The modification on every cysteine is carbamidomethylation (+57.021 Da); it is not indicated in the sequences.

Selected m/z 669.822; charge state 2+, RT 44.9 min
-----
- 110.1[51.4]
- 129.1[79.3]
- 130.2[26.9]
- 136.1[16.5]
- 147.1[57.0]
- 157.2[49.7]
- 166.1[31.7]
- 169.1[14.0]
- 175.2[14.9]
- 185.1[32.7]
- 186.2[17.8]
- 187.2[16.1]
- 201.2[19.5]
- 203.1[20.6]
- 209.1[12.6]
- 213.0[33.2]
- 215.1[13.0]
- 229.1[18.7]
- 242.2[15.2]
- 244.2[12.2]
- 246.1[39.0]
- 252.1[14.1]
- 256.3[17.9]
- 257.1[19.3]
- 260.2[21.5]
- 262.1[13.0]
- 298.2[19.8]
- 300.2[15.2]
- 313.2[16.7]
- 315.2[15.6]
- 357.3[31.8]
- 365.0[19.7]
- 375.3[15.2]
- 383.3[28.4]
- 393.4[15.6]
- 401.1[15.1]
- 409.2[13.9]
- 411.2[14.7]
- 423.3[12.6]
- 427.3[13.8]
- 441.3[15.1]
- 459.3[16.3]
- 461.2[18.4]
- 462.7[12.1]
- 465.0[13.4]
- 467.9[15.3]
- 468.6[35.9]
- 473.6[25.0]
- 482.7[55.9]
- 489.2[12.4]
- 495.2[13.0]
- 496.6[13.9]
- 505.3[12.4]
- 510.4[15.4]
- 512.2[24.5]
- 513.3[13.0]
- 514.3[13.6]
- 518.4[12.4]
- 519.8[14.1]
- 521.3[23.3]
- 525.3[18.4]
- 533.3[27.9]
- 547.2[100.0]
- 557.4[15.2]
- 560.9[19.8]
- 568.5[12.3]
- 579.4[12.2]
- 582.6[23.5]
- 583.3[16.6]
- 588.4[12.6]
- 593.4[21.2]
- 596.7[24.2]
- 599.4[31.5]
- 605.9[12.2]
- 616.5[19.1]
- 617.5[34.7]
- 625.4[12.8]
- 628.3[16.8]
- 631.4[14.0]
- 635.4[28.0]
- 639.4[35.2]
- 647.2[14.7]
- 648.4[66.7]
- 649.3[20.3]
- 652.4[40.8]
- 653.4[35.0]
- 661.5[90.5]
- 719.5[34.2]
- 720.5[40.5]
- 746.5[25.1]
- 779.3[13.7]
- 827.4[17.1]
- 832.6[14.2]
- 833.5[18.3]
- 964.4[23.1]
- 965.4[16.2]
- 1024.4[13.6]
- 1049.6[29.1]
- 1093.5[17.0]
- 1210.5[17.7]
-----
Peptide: KGEYDFSHEVK
Estimated confidence: confident
Modified residues: none; Backbone bonds with an ion: 8 of 10
Ion assignments: {"b9²⁺": 547.2, "y1-H2O": 129.1, "y1": 147.1, "b8²⁺": 482.7, "immonium H": 110.1, "y2": 246.1, "y5": 599.4, "y6": 746.5, "y4": 512.2, "b8": 964.4, "b5": 593.4, "b3-NH3": 298.2, "y2-NH3": 229.1, "b4-NH3": 461.2, "y10": 1210.5, "b7": 827.4, "b9": 1093.5, "immonium Y": 136.1, "b8 M+1": 965.4, "b3": 315.2, "y5²⁺": 300.2, "y3": 375.3, "b2-NH3": 169.1, "y8": 1024.4, "y10²⁺": 605.9}

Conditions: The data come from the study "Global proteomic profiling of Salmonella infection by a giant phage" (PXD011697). This one is from Salmonella phage SPN3US. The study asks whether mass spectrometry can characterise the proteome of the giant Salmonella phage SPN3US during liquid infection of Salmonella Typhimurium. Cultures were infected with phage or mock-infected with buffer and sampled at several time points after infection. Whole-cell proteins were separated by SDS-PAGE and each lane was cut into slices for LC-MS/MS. Conditions of this sample: material: cells; medium: M9CA medium with glucose. Enzyme used for proteolysis: trypsin. Recorded on Orbitrap Fusion Lumos. Fragments were measured at unit resolution, so match them within 0.5 m/z.